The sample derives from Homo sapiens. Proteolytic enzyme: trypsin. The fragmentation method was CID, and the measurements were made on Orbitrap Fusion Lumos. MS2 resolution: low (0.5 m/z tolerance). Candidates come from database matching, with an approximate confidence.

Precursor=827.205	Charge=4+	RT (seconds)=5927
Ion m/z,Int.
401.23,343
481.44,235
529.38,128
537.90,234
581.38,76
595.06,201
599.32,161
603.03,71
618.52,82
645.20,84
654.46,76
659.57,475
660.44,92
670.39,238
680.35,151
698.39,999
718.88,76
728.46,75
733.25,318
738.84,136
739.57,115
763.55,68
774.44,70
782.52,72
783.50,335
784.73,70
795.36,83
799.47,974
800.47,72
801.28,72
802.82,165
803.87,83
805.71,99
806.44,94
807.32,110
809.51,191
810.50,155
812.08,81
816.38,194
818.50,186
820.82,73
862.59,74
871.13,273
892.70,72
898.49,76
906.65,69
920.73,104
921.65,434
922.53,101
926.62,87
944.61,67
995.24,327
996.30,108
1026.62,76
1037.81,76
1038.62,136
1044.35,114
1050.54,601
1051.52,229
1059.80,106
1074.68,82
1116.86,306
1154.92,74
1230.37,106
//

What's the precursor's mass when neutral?
3304.791 Da, found by subtracting 1.00728 from the m/z and multiplying the difference by 4.

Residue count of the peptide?
It has 23 residues.

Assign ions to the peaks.
659.57 b7^2+, 921.65 y15^2+, 783.50 b9^2+, 995.24 y16^2+, 733.25 b8^2+, 1116.86 b15^2+ or y18^2+, 871.13 y14^2+, 481.44 b4^2+, 537.90 b5^2+ or y8^2+, 595.06 b6^2+, 738.84 y12^2+ or y18-18^3+, 529.38 y5, 1059.80 y17^2+, 1230.37 y20^2+, 926.62 b18^3+, 1074.68 y8 or b5, 782.52 y19^3+, 906.65 b11-18^2+

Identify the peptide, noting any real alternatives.
#1 [TMT6plex]-K[TMT6plex]FINLNEFTTYGSEESTK[TMT6plex]PASVR (0.99)

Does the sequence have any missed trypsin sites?
The number of missed sites is 1: after K1.

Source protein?
Mediator of RNA polymerase II transcription subunit 24 (MED24, O75448), residues 467 to 489.

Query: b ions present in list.
b4, b6, b7, b8, b9 and b18.